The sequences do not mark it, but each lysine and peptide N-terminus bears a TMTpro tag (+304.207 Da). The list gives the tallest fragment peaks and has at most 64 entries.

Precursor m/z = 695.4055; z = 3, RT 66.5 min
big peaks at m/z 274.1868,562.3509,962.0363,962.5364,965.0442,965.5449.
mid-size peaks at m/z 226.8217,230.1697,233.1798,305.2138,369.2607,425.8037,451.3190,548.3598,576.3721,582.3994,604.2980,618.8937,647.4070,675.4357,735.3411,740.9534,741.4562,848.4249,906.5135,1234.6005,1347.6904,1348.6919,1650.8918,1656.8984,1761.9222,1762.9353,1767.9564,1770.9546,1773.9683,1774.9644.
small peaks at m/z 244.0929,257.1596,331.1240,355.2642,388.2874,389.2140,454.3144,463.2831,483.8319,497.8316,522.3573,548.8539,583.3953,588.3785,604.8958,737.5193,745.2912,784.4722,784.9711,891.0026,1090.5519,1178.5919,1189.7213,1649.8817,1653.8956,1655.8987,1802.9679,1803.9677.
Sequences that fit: {"KLGSEILMSQDVR": "99%"}
Modified residues: only the fixed ones
Molecular formula: C78[13C]14H160N20[15N]4O27S
Intensity explained: 40%
Protein: histidine kinase (Bd3450, Q6MHT8)
Fragment assignments: y2 at 274.1868, y3 at 389.2140, y5 at 604.2980, y6 at 735.3411, y7 at 848.4249, y9 at 1090.5519, y11 at 1234.6005, y12 at 1347.6904, b1 at 737.5193, b1++ at 369.2607, b2++ at 425.8037, b3++ at 454.3144, b4++ at 497.8316, b5++ at 562.3509, b6++ at 618.8937, b7++ at 675.4357, b8++ at 740.9534, b9++ at 784.4722, y2-NH3 at 257.1596, internal SQD at 331.1240, whole tag at 305.2138, b8++ isotope at 741.4562, b9++ isotope at 784.9711, y12 isotope at 1348.6919

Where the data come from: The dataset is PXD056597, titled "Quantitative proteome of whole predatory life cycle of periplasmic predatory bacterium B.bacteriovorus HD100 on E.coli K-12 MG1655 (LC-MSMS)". Sample source (organism): Bdellovibrio bacteriovorus HD100. Conditions of this sample: strain: HD100 and K-12 MG1655; material: cell pellet; genotype: wild type; medium: Ca/HEPES buffer. Digestion protease: trypsin. Acquired on Orbitrap Fusion Lumos.